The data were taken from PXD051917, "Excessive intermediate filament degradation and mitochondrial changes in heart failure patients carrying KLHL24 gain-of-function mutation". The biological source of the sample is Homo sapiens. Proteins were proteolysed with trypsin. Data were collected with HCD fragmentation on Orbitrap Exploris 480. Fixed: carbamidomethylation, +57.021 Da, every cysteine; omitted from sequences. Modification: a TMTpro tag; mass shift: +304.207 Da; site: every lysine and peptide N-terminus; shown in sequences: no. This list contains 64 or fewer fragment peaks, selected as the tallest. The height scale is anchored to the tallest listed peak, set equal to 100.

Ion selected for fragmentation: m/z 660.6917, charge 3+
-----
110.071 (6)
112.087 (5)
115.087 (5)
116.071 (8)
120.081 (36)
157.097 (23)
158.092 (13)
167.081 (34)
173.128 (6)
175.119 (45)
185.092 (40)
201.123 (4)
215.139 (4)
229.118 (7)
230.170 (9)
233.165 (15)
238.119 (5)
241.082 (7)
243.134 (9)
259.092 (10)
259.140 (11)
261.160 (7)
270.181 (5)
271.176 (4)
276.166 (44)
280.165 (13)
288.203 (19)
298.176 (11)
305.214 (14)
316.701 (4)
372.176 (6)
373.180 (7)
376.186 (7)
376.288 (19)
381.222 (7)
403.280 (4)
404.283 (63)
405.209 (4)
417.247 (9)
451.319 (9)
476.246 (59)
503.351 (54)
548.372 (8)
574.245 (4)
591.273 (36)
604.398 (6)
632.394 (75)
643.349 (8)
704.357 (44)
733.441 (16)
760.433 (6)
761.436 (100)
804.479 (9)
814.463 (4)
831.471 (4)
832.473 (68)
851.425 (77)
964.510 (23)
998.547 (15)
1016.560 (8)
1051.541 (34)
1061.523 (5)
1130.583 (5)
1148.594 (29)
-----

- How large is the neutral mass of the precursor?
  Result 1979.053 Da; calc: (m/z − 1.00728) × 3.

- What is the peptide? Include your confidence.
  - VVEEAPSIFLDAETR: 99%

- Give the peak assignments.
  * 761.436 = b4
* 851.425 = y7
* 632.394 = b3
* 832.473 = b5
* 404.283 = b1
* 476.246 = y4
* 503.351 = b2
* 175.119 = y1
* 704.357 = y6
* 276.166 = y2
* 185.092 = internal PS
* 120.081 = immonium F
* 591.273 = y5
* 1051.541 = y9
* 167.081 = internal PS-H2O
* 1148.594 = y10
* 157.097 = internal PS-CO
* 964.510 = y8
* 376.288 = a1
* 733.441 = a4
* 233.165 = internal IF-CO
* 998.547 = b7-H2O
* 305.214 = whole tag
* 280.165 = internal PSI-H2O
* 158.092 = y1-NH3
* 259.140 = y2-NH3
* 298.176 = internal PSI
* 259.092 = internal EE
* 804.479 = a5
* 1016.560 = b7
* 261.160 = internal IF
* 376.186 = internal FLD
* 241.082 = internal EE-H2O
* 229.118 = internal VE
* 604.398 = a3
* 173.128 = internal SI-CO
* 1130.583 = y10-H2O
* 112.087 = immonium R-NH3
* 405.209 = y3
* 201.123 = internal SI
* 574.245 = y5-NH3
* 814.463 = b5-H2O

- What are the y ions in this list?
  y1, y2, y3, y4, y5, y6, y7, y8, y9 and y10.